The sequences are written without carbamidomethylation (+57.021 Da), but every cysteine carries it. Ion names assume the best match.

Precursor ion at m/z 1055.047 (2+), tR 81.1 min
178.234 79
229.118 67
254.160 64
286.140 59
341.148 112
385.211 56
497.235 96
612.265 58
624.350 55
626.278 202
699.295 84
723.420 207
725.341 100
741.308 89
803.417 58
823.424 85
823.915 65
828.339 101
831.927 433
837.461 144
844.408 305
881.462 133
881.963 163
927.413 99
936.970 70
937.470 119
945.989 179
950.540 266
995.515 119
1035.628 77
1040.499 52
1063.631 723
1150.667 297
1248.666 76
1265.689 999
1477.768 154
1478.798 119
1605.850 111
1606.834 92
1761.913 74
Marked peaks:
229.118: int(VE)
254.160: b2
286.140: int(GVE)
341.148: int(PDQ)
385.211: int(GVEV)
497.235: int(PDQGV)
624.350: b5
626.278: int(PDQGVE)
723.420: b6
803.417: b14++
823.424: b15-NH3++
831.927: b15++
837.461: b7
844.408: y8
881.462: b16++
881.963: b16++ 13C
936.970: b17-H2O++
937.470: b17-NH3++
945.989: b17++
950.540: b8
995.515: b18++
1035.628: a9
1063.631: b9
1150.667: b10
1248.666: b11-NH3
1265.689: b11
1477.768: b13
1605.850: b14
1761.913: b16
Matches:
- RPQELVNLLSDPDQGVEVT	confident, 99%
Calculated monoisotopic mass: 2108.0750 Da
Share of listed intensity explained: 85%
Source protein: Inter-alpha-trypsin inhibitor heavy chain H4 (ITIH4, Q3T052)
Residues: 738-756
Organism: Bos taurus
Cleavage: one end was not made by the enzyme
Residues the ladder does not order: R1-P2, Q3-L5, P12-D13

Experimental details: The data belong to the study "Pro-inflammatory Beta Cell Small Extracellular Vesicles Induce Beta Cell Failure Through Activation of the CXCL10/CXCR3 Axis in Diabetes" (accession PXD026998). Biological source: Mus musculus. Recorded for this sample: strain: MIN6; material: small extracellular vesicles from beta cells. The digestion used trypsin. Fragment spectra were generated by HCD and measured on Orbitrap Fusion Lumos.